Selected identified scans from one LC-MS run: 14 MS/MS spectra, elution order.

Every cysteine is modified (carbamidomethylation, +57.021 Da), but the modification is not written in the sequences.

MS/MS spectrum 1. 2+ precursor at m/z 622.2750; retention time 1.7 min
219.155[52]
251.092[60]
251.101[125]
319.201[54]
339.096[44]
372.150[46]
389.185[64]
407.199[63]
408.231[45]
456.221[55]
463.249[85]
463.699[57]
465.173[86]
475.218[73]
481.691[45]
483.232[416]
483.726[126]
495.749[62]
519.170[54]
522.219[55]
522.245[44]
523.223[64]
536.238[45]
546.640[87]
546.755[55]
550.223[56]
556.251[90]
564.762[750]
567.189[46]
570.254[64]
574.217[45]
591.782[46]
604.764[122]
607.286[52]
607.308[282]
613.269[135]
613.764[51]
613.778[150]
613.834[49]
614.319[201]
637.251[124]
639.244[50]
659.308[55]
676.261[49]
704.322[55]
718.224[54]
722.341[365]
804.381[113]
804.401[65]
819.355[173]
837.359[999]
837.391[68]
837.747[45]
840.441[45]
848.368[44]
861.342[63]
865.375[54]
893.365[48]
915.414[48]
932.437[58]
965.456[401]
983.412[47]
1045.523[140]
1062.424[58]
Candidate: DYKDDGSGSTAK 99%
Error: -0.8 ppm
Residues whose order the peaks leave open: G6-S7, G8-S9, T10-K12
Fragment ions: 251.10: a2 | 319.20: y3 | 389.19: b3-H2O | 407.20: b3 | 463.25: y5 | 483.23: y10++ | 522.22: b4 | 556.25: y11-NH3++ | 564.76: y11++ | 607.31: y7 | 613.27: p-H2O++ | 613.76: p-NH3++ | 637.25: b5 | 676.26: b6-H2O | 704.32: y8-H2O | 722.34: y8 | 819.36: y9-H2O | 837.36: y9 | 965.46: y10

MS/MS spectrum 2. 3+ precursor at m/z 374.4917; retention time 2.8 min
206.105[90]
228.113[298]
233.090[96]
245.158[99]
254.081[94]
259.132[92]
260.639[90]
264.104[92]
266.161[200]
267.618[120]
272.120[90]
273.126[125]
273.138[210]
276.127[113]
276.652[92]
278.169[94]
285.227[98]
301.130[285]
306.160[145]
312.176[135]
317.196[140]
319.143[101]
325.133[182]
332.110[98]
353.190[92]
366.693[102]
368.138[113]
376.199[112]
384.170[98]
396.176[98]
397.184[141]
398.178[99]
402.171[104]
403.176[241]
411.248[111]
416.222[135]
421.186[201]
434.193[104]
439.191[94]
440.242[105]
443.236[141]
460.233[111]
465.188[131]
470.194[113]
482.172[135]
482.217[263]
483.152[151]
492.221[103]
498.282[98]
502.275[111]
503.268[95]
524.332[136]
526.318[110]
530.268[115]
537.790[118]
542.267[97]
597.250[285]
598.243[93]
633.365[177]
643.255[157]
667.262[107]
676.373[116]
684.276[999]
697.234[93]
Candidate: HYHSDCFR 95%
Error: +2.1 ppm
Residues whose order the peaks leave open: H1-Y2, C6-R8
Fragment ions: 273.14: a2 | 301.13: b2 | 402.17: y6-H2O++ | 465.19: y3-NH3 | 482.22: y3 | 597.25: y4 | 667.26: y5-NH3 | 684.28: y5

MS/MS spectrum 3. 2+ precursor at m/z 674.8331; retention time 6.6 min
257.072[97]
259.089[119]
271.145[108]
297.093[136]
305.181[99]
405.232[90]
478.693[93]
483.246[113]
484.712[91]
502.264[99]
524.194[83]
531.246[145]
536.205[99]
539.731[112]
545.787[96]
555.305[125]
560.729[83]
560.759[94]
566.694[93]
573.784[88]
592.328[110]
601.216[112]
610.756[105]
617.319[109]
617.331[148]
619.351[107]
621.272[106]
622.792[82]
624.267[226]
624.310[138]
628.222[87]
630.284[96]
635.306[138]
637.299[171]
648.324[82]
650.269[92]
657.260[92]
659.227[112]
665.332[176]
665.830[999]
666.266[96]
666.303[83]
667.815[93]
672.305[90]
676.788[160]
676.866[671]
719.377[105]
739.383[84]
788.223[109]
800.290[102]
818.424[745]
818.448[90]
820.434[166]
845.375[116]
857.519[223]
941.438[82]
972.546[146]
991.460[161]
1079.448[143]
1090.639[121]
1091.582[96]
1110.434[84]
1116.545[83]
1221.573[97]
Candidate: EESGKPESSLSAK 90%
Error: -0.1 ppm
Residues whose order the peaks leave open: S3-K5, P6-E7, S8-L10, S11-K13
Fragment ions: 259.09: b2 | 305.18: y3 | 531.25: b5 | 545.79: y11++ | 592.33: y6 | 665.83: p-H2O++ | 818.42: y8

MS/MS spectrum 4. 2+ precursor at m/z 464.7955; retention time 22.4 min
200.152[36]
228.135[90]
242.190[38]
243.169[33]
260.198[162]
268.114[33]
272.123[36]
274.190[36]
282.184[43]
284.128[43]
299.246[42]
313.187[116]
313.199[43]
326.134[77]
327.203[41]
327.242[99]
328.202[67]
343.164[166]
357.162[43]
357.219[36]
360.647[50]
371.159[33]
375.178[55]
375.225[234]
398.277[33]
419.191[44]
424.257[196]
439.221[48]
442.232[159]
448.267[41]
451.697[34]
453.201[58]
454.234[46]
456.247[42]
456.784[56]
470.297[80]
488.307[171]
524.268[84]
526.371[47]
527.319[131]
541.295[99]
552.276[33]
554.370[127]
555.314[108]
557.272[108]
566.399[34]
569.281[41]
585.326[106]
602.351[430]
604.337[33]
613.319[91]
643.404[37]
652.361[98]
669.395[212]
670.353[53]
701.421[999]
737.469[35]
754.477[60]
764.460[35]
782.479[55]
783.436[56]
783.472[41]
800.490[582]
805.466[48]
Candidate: KVVNLDLK 99%
Error: +1.2 ppm
Residues whose order the peaks leave open: none
Fragment ions: 228.14: internal NL | 243.17: y2-NH3 | 260.20: y2 | 299.25: a3 | 313.19: internal VVN | 327.20: internal VNL | 327.24: b3 | 343.16: internal NLD | 375.23: y3 | 424.26: b4-NH3 | 442.23: internal VNLD | 456.25: internal NLDL | 470.30: y4-H2O | 488.31: y4 | 526.37: a5 | 554.37: b5 | 585.33: y5-NH3 | 602.35: y5 | 669.40: b6 | 701.42: y6 | 782.48: b7 | 800.49: y7

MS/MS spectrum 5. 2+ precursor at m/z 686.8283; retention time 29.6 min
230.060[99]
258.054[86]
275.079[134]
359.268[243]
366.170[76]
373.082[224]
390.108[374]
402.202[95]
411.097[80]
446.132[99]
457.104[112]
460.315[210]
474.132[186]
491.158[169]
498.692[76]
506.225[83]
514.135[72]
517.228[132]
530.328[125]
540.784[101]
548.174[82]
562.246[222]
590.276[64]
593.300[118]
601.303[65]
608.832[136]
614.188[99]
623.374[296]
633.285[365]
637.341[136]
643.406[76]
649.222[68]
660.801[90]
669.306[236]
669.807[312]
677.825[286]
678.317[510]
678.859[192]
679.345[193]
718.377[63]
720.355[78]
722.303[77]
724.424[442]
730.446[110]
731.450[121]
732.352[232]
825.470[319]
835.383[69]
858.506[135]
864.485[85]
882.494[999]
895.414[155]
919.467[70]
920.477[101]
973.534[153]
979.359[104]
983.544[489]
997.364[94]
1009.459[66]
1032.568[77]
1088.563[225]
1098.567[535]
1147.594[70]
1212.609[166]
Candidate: CNDTGTTYTLVK 99%
Error: +5.8 ppm
Residues whose order the peaks leave open: L10-K12
Fragment ions: 258.05: b2-NH3 | 275.08: b2 | 359.27: y3 | 373.08: b3-NH3 | 390.11: b3 | 460.32: y4 | 474.13: b4-NH3 | 491.16: b4 | 540.78: y10-H2O++ | 548.17: b5 | 623.37: y5 | 649.22: b6 | 677.83: p-H2O++ | 678.32: p-NH3++ | 724.42: y6 | 825.47: y7 | 864.49: y8-H2O | 882.49: y8 | 983.54: y9 | 997.36: b9-NH3 | 1098.57: y10 | 1212.61: y11

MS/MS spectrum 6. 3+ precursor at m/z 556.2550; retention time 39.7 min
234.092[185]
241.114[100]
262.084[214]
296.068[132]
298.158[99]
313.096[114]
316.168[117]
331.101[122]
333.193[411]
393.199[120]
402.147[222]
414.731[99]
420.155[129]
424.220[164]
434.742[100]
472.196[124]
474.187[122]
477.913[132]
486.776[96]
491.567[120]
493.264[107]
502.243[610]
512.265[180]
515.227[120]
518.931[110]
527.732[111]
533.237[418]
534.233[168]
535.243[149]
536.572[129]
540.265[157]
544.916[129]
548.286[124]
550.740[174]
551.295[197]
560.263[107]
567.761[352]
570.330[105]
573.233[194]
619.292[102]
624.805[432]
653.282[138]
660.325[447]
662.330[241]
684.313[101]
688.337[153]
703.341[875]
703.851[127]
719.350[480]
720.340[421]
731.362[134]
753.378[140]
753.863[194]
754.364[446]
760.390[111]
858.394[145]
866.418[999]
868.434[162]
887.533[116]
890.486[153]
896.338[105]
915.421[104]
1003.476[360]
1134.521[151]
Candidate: CTSAIMHFGNSQWK 99%
Error: +2.4 ppm
Residues whose order the peaks leave open: S3-A4, S11-Q12, W13-K14
Fragment ions: 234.09: a2 | 262.08: b2 | 316.17: y2-NH3 | 333.19: y2 | 402.15: b4-H2O | 420.16: b4 | 502.24: y8++ | 515.23: b5-H2O | 533.24: b5 | 548.29: y4 | 567.76: y9++ | 662.33: y5 | 703.34: y12++ | 719.35: y6 | 753.86: y13++ | 866.42: y7 | 1003.48: y8 | 1134.52: y9

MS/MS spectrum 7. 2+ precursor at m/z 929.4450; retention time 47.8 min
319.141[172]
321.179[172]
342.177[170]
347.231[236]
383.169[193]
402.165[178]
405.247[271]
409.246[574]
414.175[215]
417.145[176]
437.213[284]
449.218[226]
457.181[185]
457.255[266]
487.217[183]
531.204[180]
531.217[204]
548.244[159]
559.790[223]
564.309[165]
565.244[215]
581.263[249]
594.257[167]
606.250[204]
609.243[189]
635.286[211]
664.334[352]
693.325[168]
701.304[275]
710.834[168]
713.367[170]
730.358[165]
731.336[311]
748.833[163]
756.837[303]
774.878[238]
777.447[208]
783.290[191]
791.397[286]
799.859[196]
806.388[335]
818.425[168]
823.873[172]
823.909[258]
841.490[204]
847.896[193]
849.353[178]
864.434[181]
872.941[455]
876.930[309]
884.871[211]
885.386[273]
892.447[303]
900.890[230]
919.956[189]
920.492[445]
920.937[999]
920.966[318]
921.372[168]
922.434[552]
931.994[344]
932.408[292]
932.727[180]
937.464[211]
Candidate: RYELCITNGSMEGLSK 90%
Error: -0.3 ppm
Residues whose order the peaks leave open: R1-E3, L4-T7, N8-S10, M11-G13, L14-K16
Fragment ions: 347.23: y3 | 449.22: b3 | 559.79: y11-H2O++ | 664.33: y6 | 920.94: p-NH3++ | 922.43: y9

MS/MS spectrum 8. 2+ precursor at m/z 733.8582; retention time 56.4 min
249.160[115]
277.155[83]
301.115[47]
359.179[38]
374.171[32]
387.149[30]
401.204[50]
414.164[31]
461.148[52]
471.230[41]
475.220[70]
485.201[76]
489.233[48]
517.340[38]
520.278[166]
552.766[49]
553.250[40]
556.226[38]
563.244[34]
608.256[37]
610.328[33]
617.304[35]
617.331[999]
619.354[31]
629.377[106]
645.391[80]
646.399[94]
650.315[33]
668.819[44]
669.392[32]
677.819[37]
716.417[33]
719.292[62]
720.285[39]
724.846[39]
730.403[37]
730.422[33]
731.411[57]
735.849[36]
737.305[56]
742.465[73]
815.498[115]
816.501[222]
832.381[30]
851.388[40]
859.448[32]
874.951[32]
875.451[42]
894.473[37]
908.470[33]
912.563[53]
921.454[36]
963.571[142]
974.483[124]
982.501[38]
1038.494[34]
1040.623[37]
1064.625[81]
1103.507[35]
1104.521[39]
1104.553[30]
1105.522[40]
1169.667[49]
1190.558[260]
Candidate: LYSEDELPPEFK 99%
Error: +2.8 ppm
Residues whose order the peaks leave open: L1-Y2, S3-E4, P9-K12
Fragment ions: 249.16: a2 | 277.16: b2 | 374.17: internal PEF | 475.22: b4-H2O | 520.28: y4 | 608.26: b5 | 617.33: y5 | 719.29: b6-H2O | 724.85: p-H2O++ | 730.42: y6 | 737.31: b6 | 832.38: b7-H2O | 859.45: y7 | 974.48: y8 | 1190.56: y10

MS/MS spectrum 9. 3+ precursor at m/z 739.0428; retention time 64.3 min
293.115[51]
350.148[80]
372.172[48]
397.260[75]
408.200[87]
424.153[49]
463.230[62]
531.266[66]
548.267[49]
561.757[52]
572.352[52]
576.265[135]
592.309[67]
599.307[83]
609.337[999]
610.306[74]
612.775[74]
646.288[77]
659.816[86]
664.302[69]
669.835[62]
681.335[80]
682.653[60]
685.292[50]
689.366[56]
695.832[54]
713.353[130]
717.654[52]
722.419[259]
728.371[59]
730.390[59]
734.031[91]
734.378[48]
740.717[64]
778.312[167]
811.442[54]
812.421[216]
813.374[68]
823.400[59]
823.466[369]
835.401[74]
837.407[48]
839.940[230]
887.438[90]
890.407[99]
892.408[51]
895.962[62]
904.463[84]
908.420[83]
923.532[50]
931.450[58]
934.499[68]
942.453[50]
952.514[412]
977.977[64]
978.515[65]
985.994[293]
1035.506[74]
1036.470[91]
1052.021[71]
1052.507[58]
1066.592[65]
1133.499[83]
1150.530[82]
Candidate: LMYENGSIQNIETIPDHIK 99%
Error: +3.4 ppm
Residues whose order the peaks leave open: L1-M2, N5-I8, P15-D16, H17-K19
Fragment ions: 293.12: internal YE | 350.15: internal PDH | 397.26: y3 | 408.20: b3 | 424.15: internal MYE | 463.23: internal IPDH | 592.31: y5-NH3 | 609.34: y5 | 722.42: y6 | 778.31: b7-NH3 | 823.47: y7 | 839.94: y15++ | 890.41: b8-H2O | 895.96: y16-NH3++ | 904.46: y16++ | 908.42: b8 | 934.50: y8-H2O | 952.51: y8 | 985.99: y17++ | 1036.47: b9 | 1133.50: b10-NH3 | 1150.53: b10

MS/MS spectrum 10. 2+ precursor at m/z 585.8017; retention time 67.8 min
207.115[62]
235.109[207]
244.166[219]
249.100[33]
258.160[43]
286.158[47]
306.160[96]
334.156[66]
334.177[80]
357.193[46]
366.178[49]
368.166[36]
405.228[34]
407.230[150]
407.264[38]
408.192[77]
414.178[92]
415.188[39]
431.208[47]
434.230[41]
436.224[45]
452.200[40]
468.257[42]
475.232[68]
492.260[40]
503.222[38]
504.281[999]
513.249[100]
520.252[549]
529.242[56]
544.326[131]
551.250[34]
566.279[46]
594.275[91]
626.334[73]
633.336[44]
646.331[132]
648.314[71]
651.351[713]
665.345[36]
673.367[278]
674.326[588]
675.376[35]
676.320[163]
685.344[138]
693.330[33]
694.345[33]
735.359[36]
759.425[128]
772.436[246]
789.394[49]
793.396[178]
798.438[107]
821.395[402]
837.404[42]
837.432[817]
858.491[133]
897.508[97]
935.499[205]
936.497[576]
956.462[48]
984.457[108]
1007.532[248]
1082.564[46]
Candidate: YAVWFPYPK 99%
Error: -1.8 ppm
Residues whose order the peaks leave open: P8-K9
Fragment ions: 207.12: a2 | 235.11: b2 | 244.17: y2 | 258.16: internal VW-CO | 286.16: internal VW | 306.16: internal WF-CO | 334.16: internal WF | 334.18: b3 | 357.19: internal AVW | 407.23: y3 | 408.19: internal FPY | 431.21: internal WFP | 492.26: a4 | 504.28: y4 | 520.25: b4 | 594.28: internal WFPY | 651.35: y5 | 837.43: y6 | 936.50: y7 | 1007.53: y8
Likely co-fragmented peptide: RTFDPGFYVEHFIK, 3+, precursor 585.97. Ions: 405.23: b3 | 407.26: y3 | 544.33: y4 | 673.37: y5 | 674.33: b6 | 772.44: y6 | 821.40: b7 | 935.50: y7 | 984.46: b8 | 1082.56: y8

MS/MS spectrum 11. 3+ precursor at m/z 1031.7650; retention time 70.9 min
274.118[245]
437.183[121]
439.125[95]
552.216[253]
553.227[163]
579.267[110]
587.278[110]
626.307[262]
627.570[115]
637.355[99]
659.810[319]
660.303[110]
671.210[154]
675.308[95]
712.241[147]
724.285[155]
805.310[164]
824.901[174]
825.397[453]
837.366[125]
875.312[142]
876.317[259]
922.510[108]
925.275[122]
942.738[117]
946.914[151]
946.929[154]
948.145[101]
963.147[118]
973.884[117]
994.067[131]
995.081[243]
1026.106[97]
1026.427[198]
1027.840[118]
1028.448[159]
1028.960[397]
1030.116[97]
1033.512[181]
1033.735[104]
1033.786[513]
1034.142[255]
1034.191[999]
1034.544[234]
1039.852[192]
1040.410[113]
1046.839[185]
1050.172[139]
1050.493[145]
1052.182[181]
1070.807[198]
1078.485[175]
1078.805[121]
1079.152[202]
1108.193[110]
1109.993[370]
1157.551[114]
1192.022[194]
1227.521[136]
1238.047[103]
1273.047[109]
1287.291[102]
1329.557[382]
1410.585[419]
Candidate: ICYDCYYYDEPNWPCDKFTVADAK 90%
Error: +2.1 ppm
Residues whose order the peaks leave open: D9-E10, P11-W13, P14-K24
Fragment ions: 274.12: b2 | 437.18: b3 | 439.13: internal CYD | 552.22: b4 | 626.31: y11++ | 712.24: b5 | 824.90: y14++ | 875.31: b6 | 946.93: y16++ | 994.07: y23+++ | 1026.11: p-NH3+++ | 1028.45: y17++ | 1109.99: y18++ | 1410.59: y22++

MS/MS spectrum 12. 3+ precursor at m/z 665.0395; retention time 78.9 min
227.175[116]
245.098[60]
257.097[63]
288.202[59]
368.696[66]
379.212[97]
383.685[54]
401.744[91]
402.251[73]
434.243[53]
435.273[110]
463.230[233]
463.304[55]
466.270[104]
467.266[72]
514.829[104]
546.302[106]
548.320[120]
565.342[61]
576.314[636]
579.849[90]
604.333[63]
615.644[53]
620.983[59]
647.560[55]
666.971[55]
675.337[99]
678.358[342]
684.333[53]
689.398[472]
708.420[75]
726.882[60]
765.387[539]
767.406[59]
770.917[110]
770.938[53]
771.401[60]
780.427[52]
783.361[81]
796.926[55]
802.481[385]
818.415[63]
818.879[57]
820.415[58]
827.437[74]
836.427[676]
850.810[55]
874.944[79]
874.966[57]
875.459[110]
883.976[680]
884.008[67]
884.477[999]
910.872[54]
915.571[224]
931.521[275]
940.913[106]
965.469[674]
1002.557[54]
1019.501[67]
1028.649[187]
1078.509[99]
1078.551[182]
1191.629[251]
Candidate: IIPEHVIILEASNEFLR 99%
Error: -3.9 ppm
Residues whose order the peaks leave open: P3-V6, N13-E14, L16-R17
Fragment ions: 227.18: b2 | 288.20: y2 | 401.74: b7++ | 435.27: y3 | 463.23: internal PEHV | 463.30: internal HVII | 514.83: b9++ | 546.30: y4-H2O | 576.31: internal PEHVI | 678.36: y5 | 689.40: b6 | 765.39: y6 | 770.92: b14-H2O++ | 802.48: b7 | 818.42: y7-H2O | 836.43: y7 | 874.97: y15-H2O++ | 875.46: y15-NH3++ | 883.98: y15++ | 884.48: y15++ isotope | 915.57: b8 | 931.52: y16-H2O++ | 965.47: y8 | 1028.65: b9 | 1078.55: y9 | 1191.63: y10

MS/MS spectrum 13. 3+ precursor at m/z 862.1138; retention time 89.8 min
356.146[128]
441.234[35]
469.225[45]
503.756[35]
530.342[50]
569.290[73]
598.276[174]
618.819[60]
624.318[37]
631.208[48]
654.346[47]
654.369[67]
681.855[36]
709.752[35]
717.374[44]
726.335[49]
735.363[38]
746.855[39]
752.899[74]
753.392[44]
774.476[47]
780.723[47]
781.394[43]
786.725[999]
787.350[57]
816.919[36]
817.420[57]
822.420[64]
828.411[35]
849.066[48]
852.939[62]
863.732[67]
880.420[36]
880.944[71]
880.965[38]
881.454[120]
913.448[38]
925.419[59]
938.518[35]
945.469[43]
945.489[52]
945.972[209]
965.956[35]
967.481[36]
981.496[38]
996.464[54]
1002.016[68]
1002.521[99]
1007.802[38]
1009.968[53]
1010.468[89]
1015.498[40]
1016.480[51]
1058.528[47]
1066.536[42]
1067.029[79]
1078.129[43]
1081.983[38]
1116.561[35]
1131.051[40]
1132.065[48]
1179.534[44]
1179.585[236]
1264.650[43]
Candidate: LLPEEIEGAQAAVFNEIDDLKNR 99%
Error: +0.6 ppm
Residues whose order the peaks leave open: V13-F14, E16-D19, L20-R23
Fragment ions: 356.15: internal PEE | 530.34: y4 | 598.28: internal PEEIE | 681.86: y11++ | 717.37: y12++ | 752.90: y13++ | 786.73: y21+++ | 816.92: y14++ | 817.42: y14++ isotope | 880.94: y16++ | 881.45: b8 | 945.47: y17++ | 1002.02: y18++ | 1002.52: y8 | 1066.54: y19++ | 1067.03: y19++ isotope | 1116.56: y9 | 1131.05: y20++ | 1179.59: y21++

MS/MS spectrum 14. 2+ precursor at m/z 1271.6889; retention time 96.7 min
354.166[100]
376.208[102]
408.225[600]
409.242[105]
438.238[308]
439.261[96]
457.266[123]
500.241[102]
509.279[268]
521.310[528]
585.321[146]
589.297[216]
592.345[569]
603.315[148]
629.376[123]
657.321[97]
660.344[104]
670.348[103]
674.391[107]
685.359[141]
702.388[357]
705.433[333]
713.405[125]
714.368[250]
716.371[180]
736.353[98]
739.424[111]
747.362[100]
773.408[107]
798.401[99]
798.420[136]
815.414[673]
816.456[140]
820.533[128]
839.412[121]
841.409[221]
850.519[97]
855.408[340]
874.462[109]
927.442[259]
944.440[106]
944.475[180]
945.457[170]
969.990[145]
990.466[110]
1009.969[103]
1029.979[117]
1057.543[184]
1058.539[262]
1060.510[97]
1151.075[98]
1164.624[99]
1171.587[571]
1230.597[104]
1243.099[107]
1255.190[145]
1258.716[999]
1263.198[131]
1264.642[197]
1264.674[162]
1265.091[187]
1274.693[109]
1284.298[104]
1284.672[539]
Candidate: TIEQLETELNLPQSQLLALFNK 98%
Error: -2.3 ppm
Residues whose order the peaks leave open: T1-I2, E3-L5, E8-L9, P12-L16, F20-K22
Fragment ions: 408.23: y3 | 521.31: y4 | 585.32: b5 | 592.35: y5 | 705.43: y6 | 714.37: b6 | 798.40: b7-NH3 | 815.41: b7 | 927.44: b8-NH3 | 1057.54: b9 | 1164.62: y20++ | 1171.59: b10 | 1258.72: y11 | 1263.20: p-NH3++ | 1284.67: b11

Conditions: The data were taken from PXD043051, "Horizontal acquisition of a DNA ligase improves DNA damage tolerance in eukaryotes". The origin of the sample is Adineta vaga. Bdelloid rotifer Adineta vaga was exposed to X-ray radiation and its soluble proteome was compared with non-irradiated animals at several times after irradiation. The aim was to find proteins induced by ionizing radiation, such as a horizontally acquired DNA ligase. Experimental condition: material: whole animal soluble protein extract. Cleaved with trypsin. Acquired on timsTOF Pro.